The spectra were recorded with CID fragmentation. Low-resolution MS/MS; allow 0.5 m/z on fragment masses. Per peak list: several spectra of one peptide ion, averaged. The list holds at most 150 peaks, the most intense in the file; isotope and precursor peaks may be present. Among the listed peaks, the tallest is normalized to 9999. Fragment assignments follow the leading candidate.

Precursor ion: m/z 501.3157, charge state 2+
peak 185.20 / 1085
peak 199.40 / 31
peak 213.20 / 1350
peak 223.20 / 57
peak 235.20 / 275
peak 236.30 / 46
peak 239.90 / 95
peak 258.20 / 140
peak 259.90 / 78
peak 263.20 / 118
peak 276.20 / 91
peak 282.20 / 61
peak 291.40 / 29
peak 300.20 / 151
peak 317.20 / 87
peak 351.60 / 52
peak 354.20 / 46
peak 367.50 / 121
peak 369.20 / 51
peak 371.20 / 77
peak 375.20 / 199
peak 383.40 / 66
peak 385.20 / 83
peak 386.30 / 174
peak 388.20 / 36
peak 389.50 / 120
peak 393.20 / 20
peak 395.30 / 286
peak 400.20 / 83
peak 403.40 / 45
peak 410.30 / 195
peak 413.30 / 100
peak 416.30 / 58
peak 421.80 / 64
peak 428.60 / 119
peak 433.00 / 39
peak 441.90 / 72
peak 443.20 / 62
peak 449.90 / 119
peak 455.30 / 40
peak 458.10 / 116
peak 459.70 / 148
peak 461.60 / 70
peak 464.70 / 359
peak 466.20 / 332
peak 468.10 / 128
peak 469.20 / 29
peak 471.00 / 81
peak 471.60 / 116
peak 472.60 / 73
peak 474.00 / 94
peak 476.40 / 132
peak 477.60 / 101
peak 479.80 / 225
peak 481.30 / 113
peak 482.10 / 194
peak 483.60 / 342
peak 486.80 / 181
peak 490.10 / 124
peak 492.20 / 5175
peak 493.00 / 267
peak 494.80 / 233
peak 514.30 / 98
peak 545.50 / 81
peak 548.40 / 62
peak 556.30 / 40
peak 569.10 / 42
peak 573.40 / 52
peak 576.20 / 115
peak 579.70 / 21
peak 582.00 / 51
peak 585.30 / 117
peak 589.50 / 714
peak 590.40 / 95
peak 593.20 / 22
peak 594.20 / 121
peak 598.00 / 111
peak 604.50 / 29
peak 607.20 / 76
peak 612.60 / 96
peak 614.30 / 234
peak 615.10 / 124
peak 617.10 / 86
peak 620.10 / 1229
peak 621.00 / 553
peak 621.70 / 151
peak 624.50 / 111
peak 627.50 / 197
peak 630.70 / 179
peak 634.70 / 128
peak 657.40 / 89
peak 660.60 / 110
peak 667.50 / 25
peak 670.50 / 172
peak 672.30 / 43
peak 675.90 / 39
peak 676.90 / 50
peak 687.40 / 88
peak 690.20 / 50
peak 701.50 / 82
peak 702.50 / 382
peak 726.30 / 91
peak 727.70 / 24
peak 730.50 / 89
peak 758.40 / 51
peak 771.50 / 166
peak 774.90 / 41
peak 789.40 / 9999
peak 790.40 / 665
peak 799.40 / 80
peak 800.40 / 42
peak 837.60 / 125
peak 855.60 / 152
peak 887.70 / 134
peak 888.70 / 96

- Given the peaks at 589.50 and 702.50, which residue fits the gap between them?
  Here the gap is 113.00, a match for leucine or isoleucine (L/I) with its residue mass of 113.08.

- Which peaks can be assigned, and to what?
    185.20 a2
  213.20 b2
  492.20 precursor-H2O^2
  589.50 y5
  590.40 y5 iso1
  702.50 y6
  789.40 y7
  790.40 y7 iso1

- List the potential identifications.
  LVSLSILEK (very high, 99%)

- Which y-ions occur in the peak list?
  y5, y6 and y7.

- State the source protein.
  Cullin-associated NEDD8-dissociated protein 1 (knd1, Q9P3A8), residues 1120 to 1128.